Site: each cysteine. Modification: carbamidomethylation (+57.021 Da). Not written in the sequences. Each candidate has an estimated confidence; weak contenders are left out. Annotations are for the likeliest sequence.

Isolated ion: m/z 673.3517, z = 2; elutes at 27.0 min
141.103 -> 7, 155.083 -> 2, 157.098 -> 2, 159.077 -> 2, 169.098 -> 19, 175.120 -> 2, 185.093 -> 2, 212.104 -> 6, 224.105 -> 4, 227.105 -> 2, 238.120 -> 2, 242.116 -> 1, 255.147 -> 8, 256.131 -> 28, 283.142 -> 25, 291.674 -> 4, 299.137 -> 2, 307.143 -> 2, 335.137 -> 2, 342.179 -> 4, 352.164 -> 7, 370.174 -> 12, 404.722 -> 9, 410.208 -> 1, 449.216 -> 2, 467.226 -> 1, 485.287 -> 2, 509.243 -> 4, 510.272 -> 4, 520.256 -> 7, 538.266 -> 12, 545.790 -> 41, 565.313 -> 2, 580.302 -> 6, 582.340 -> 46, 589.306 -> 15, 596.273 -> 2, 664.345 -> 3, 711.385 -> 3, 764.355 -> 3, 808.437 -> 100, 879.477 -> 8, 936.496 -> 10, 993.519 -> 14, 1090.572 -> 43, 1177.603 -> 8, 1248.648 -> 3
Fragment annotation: 175.12 [y1 +R], 485.29 [y5], 582.34 [y6 +P], 711.39 [y7 +E], 808.44 [y8 +P], 404.72 [y8++], 879.48 [y9 +A], 936.50 [y10 +G], 993.52 [y11 +G], 1090.57 [y12 +P], 545.79 [y12++], 1177.60 [y13 +S], 589.31 [y13++], 1248.65 [y14 +A], 169.10 [b2 +PA], 256.13 [b3 +S], 410.21 [b5 +PG], 467.23 [b6 +G], 538.27 [b7 +A], 565.31 [y6-NH3], 580.30 [y13-H2O++], 238.12 [b3-H2O], 449.22 [b6-H2O], 520.26 [b7-H2O], 141.10 [a2], 510.27 [a7], 664.35 [precursor-H2O++], 155.08 [internal PG], 157.10 [internal SP-CO], 159.08 [internal AS], 185.09 [internal SP], 212.10 [internal PGG], 224.11 [internal SPG-H2O], 227.11 [internal PE], 242.12 [internal SPG], 283.14 [internal PGGA], 299.14 [internal SPGG], 509.24 [internal PGGAPE]
Assignment: PASPGGAPEPPAAAR
Reliability: very strong
PTMs: none
Formula: C58H92N18O19
Theoretical neutral mass: 1344.6786 Da
Explained intensity: 91%
Measured neutral mass: 1344.689 Da

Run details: Sampled organism(s): Homo sapiens. Note that fragmentation was by HCD.